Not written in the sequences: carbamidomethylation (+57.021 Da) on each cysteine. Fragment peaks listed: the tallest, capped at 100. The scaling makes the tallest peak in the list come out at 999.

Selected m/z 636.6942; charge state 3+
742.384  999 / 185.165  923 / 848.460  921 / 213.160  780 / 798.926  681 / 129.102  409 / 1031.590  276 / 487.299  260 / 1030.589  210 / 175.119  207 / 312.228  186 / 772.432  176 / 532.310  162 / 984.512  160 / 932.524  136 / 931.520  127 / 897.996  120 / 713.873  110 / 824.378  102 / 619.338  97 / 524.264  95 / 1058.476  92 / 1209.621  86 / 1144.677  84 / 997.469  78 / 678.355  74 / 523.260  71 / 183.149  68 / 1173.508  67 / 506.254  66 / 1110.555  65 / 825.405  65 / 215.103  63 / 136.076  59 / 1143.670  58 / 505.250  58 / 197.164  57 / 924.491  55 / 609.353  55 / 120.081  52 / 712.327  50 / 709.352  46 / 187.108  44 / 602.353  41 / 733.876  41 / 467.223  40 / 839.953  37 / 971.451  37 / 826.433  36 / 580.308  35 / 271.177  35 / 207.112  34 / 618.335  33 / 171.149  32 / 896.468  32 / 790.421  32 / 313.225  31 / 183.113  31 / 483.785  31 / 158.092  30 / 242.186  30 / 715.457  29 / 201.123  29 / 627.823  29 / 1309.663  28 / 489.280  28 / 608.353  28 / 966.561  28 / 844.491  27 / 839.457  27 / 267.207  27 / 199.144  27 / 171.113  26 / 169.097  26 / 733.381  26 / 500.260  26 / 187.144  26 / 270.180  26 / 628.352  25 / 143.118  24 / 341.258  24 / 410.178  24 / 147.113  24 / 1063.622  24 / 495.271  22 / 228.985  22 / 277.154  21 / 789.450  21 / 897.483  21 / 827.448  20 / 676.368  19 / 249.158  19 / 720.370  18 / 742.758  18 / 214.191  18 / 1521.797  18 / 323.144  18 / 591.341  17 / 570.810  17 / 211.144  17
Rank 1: IVVIGATNRPDAVDQALR
Probability: 0.99
Alternatives: none
Mods: none
Chemical formula: C82H142N26O26
Theoretical neutral mass: 1907.0589 Da
Share of listed intensity explained: 60%
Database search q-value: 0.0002
Observed mass: 1907.061 Da
Order not shown by the fragments: T7-N8, P10-D11, A12-D14, Q15-L17
Peak annotations: 143.118 [internal IG-CO] | 158.092 [y1-NH3] | 171.113 [internal IG] | 171.149 [internal VV-CO] | 175.119 [y1] | 185.165 [a2] | 187.108 [internal VD-CO] | 199.144 [internal VV] | 213.160 [b2] | 215.103 [internal VD] | 270.180 [internal VIG] | 271.177 [y2-NH3] | 312.228 [b3] | 487.299 [y4] | 570.810 [y10++] | 678.355 [y12++] | 713.873 [y13++] | 733.381 [y14-H2O++] | 733.876 [y14-NH3++] | 742.384 [y14++] | 772.432 [y7] | 790.421 [y15-NH3++] | 798.926 [y15++] | 839.457 [y16-H2O++] | 839.953 [y16-NH3++] | 848.460 [y16++] | 897.996 [y17++] | 984.512 [y9]
Probable co-eluting peptide: KIVSEILNSIR [z=2] - 242.186 [b2] | 489.280 [y4] | 844.491 [y7] | 931.520 [y8] | 1030.589 [y9] | 1143.670 [y10]

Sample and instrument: Sample conditions: organism: Metallosphaera javensis; material: whole cells; treatment: none (host monoculture). Protease used: trypsin. Precursors were fragmented using HCD; instrument: Orbitrap Exploris 480.